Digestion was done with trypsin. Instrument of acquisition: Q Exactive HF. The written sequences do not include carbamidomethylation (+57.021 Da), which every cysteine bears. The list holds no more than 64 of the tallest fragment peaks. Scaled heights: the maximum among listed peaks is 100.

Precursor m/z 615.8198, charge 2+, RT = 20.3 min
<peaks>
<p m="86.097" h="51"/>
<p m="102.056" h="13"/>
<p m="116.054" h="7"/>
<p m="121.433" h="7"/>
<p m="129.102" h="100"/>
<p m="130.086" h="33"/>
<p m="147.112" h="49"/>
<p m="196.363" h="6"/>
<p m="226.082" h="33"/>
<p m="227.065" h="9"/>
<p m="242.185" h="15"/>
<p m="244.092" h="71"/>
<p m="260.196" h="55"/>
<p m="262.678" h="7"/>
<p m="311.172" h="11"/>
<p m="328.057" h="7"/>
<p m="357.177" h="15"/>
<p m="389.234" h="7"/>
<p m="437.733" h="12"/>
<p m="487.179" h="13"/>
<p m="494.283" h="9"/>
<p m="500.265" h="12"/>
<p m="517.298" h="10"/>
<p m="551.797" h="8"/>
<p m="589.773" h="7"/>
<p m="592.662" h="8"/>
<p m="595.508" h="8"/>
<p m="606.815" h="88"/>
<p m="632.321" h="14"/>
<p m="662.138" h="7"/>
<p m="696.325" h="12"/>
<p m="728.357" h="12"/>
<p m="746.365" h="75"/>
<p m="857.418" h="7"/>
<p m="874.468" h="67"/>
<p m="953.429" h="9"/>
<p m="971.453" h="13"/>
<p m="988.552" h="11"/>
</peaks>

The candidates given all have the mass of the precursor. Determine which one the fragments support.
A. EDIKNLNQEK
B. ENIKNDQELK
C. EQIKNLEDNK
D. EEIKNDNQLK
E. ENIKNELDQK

Result: B, ENIKNDQELK. b and y ions with a match: 1 for A, 12 for B, 1 for C, 4 for D and 9 for E.

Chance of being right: 0.99
Peak annotations: 147.112 -> y1, 260.196 -> y2, 389.234 -> y3, 517.298 -> y4, 632.321 -> y5, 746.365 -> y6, 874.468 -> y7, 437.733 -> y7^2, 494.283 -> y8^2, 244.092 -> b2, 357.177 -> b3, 971.453 -> b8, 129.102 -> y1-18, 130.086 -> y1-17, 242.185 -> y2-18, 500.265 -> y4-17, 728.357 -> y6-18, 226.082 -> b2-18, 227.065 -> b2-17, 696.325 -> b6-18, 953.429 -> b8-18, 102.056 -> a1, 606.815 -> p-18^2, 487.179 -> internal-NDQE, 86.097 -> immonium L/I